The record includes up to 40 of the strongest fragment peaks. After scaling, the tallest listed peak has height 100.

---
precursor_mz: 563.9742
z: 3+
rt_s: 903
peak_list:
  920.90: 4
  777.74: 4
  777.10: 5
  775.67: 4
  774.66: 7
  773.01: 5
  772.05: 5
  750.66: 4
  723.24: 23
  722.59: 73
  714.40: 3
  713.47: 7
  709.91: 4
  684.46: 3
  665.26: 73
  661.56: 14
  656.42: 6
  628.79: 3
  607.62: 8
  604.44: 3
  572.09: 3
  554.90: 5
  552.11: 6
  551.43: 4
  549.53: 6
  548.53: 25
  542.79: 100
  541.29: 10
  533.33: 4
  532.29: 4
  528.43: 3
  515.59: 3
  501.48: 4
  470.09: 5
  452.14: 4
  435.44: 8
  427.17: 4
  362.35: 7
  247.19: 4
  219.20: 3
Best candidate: M[Oxidation]VDPLTDKIIISNSK
Estimated probability: 99%
Also possible: none
PTMs: oxidation on M1 | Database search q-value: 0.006 | Observed mass: 1688.901 Da
What each peak is:
- 219.20: a2
- 247.19: b2
- 362.35: b3
- 435.44: y4
- 452.14: y8²⁺
- 515.59: b9²⁺
- 548.53: y5
- 549.53: y5 isotope
- 572.09: b10²⁺
- 661.56: y6
- 665.26: y12²⁺
- 722.59: y13²⁺
- 774.66: y7
- 775.67: y7 isotope

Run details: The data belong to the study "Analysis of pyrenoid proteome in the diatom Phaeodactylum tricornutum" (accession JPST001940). Source species: Phaeodactylum tricornutum. The study sought the protein components of the pyrenoid in the diatom Phaeodactylum tricornutum, which is hard to isolate intact. Cells were crosslinked in vivo with photoreactive amino acids, Rubisco (RbcL)-enriched fractions were obtained, and these were analysed by LC-MS/MS to identify pyrenoid proteins. Digestion protease: trypsin. The instrument in this experiment was LTQ Orbitrap. Fragment masses are of low resolution, good to about 0.5 m/z.